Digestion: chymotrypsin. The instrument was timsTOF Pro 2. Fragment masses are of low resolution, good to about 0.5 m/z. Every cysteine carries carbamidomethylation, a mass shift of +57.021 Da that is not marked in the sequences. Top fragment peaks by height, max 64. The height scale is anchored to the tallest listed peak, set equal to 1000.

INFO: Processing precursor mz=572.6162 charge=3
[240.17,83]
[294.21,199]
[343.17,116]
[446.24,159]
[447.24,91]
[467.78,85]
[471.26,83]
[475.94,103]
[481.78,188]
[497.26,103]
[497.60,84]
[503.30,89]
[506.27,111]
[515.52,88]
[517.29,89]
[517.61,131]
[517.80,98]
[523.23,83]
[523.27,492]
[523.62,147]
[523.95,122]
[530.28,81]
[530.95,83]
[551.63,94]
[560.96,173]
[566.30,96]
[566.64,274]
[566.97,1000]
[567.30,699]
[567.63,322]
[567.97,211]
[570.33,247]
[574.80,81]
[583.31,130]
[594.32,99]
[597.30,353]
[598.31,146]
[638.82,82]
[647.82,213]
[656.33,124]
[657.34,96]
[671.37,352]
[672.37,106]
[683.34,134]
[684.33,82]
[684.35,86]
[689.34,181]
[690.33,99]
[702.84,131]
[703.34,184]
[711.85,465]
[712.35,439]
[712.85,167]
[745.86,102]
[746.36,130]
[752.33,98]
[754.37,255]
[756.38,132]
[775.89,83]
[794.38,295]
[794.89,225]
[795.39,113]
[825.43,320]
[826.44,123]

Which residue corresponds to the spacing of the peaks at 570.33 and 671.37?
Taking the difference yields 101.04, in agreement with threonine (T), residue mass 101.05.

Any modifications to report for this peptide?
Negative.

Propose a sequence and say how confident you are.
KPNMVTPGHACTQKF, near certain

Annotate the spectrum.
294.21 y2, 523.27 y4, 683.34 y5, 754.37 y6, 446.24 y7^2+, 745.86 y13^2+, 794.38 y14^2+, 471.26 b4, 570.33 b5, 671.37 b6, 825.43 b8, 481.78 b9^2+, 517.29 b10^2+, 597.30 b11^2+, 647.82 b12^2+, 711.85 b13^2+, 775.89 b14^2+, 506.27 y4-17, 566.97 precursor-18^3+, 672.37 b6 13C, 826.44 b8 13C

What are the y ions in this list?
y2, y4, y5, y6, y7, y13 and y14.

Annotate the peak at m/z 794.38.
The peak at m/z 794.38 is assigned to y14^2+, which represents the last 14 residues (PNMVTPGHACTQKF), charge 2+.

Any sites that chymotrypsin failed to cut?
There are none.

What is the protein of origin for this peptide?
Fructose-bisphosphate aldolase A (ALDOA, P04075), residues 230 to 244.